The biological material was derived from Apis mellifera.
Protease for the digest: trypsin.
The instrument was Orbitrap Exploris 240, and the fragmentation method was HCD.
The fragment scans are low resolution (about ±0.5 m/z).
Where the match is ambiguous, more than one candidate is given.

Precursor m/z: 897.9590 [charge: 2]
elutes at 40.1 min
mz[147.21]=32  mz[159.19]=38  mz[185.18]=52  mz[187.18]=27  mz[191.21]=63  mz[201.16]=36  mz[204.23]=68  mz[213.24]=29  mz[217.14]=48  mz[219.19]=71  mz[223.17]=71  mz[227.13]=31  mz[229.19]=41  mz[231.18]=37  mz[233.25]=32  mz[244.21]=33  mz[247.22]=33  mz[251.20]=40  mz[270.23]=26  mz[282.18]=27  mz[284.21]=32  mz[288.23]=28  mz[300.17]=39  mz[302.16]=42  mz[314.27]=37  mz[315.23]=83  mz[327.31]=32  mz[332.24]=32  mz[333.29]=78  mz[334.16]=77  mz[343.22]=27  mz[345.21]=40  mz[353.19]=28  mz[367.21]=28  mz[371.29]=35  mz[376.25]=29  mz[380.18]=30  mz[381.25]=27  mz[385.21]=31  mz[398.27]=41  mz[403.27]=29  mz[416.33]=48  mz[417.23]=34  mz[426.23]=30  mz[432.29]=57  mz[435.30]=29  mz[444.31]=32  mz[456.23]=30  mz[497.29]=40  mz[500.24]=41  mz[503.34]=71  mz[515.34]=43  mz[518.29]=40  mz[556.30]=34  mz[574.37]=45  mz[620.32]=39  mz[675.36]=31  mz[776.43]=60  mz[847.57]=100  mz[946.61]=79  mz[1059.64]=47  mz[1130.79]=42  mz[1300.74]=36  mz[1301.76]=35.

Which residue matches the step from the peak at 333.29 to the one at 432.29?
Gap 99.00: valine (V), residue mass 99.07.

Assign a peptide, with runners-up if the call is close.
FADTTEALVATTAAVEGK (confidence 99%)

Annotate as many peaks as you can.
y1+ = 147.21, y2-NH3+ = 187.18, a2+ = 191.21, b2-H2O+ = 201.16, y2+ = 204.23, b2+ = 219.19, y3+ = 333.29, y4+ = 432.29, b4+ = 435.30, y5+ = 503.34, b5-H2O+ = 518.29, y6+ = 574.37, y7+ = 675.36, y8+ = 776.43, y9+ = 847.57, y10+ = 946.61, y11+ = 1059.64, y12+ = 1130.79

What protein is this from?
Nucleolar protein 58 (413935, A0A7M7GVE0), residues 50 to 67.

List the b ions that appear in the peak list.
b2 and b4.

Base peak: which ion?
m/z 847.57, ion y9+, the last 9 residues (ATTAAVEGK), charge 1+.